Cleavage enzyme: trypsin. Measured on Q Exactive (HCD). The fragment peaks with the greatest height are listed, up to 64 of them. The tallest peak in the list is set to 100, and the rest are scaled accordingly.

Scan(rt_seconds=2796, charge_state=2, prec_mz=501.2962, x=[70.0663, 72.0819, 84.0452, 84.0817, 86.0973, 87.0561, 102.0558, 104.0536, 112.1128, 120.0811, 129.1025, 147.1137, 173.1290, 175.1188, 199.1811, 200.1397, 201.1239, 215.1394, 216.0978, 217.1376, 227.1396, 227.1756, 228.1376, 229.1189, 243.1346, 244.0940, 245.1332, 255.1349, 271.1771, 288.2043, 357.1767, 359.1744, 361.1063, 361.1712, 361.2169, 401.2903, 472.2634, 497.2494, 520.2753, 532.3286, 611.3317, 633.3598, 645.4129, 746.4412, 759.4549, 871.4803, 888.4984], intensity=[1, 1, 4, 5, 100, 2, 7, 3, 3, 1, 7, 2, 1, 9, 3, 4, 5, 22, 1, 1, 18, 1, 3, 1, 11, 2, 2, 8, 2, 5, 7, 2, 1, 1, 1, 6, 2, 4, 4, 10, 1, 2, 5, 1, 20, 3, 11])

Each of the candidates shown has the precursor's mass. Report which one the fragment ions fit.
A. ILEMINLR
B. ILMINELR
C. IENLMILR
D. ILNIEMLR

Answer: C
How many b and y ions does each candidate match? 4 for A, 4 for B, 9 for C and 4 for D.

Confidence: 0.99
Fragment matches: immonium E-H2O = 84.0452; immonium L/I = 86.0973; immonium N = 87.0561; immonium E = 102.0558; immonium M = 104.0536; y1 = 175.1188; IL-CO internal = 199.1811; a2 = 215.1394; EN-CO internal = 216.0978; LM-CO internal = 217.1376; IL internal = 227.1756; b2 = 243.1346; EN internal = 244.0940; LM internal = 245.1332; y2-NH3 = 271.1771; y2 = 288.2043; b3 = 357.1767; NLM internal = 359.1744; y3 = 401.2903; NLMI internal = 472.2634; y4 = 532.3286; y5 = 645.4129; y6 = 759.4549; y7-NH3 = 871.4803; y7 = 888.4984